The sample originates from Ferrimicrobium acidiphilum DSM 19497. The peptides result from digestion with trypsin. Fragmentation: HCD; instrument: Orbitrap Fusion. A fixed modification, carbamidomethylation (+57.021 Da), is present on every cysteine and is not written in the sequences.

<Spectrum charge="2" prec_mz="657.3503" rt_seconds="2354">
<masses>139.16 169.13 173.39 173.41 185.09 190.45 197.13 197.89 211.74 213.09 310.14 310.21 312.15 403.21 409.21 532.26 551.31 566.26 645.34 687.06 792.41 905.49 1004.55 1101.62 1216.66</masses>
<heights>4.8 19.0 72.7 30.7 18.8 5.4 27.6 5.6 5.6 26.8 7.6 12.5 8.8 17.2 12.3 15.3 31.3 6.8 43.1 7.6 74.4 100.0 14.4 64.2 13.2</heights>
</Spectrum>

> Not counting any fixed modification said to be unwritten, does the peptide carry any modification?
No, none to report.

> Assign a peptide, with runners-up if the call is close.
PDPVLFLEPMR - very high, 99%

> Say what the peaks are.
{"169.13": "int PV-CO", "185.09": "a2", "197.13": "int PV", "213.09": "b2", "310.14": "b3", "310.21": "int PVL", "312.15": "int DPV", "403.21": "y3", "409.21": "b4", "532.26": "y4", "551.31": "y9 2+", "645.34": "y5", "792.41": "y6", "905.49": "y7", "1004.55": "y8", "1101.62": "y9", "1216.66": "y10"}

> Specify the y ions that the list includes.
y3, y4, y5, y6, y7, y8, y9 and y10.

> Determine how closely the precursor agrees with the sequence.
Calculation gives m/z 657.3497, hence an error of +0.8 ppm.